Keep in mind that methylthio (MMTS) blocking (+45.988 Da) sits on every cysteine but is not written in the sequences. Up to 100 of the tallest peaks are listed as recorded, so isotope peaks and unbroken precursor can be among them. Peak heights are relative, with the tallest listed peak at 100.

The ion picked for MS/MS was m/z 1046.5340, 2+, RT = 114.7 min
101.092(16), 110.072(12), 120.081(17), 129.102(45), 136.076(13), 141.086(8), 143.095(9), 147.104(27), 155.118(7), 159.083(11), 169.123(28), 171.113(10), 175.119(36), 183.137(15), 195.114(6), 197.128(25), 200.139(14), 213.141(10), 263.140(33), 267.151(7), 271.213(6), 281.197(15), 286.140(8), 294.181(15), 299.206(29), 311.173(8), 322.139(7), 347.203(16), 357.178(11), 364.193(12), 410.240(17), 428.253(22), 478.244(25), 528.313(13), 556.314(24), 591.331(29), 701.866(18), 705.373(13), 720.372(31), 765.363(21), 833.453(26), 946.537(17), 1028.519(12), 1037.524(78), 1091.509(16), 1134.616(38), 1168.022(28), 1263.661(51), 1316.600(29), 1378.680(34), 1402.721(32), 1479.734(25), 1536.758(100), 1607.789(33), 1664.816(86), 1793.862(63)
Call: KAVEGAGTDESTLIEIMATR (almost certain, 99%)
PTMs: none
Elemental formula: C87H150N24O33S
Matched intensity: 63%
Cleavages seen: 16 of 19
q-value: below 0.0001
Fragment ions: y14 (1536.758), y16 (1664.816), parent-H2O++ (1037.524), y17 (1793.862), y11 (1263.661), y10 (1134.616), y1 (175.119), y12 (1378.680), y15 (1607.789), y6 (720.372), b3 (299.206), y5 (591.331), y7 (833.453), y13 (1479.734), y4 (478.244), b6 (556.314), b4 (428.253), b4-H2O (410.240), y8 (946.537), y3 (347.203), b3-H2O (281.197), b2 (200.139), a6 (528.313), int AVEG (357.178), int AV (171.113), int VEG (286.140), a3 (271.213)

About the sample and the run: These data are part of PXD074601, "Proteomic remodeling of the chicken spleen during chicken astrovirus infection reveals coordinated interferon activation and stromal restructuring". In terms of species, the sample is from Gallus gallus. Sample details: strain: specific-pathogen-free White Leghorn; material: spleen; time: 4 days post-infection. Proteins were proteolysed with trypsin. MS instrument: Q Exactive.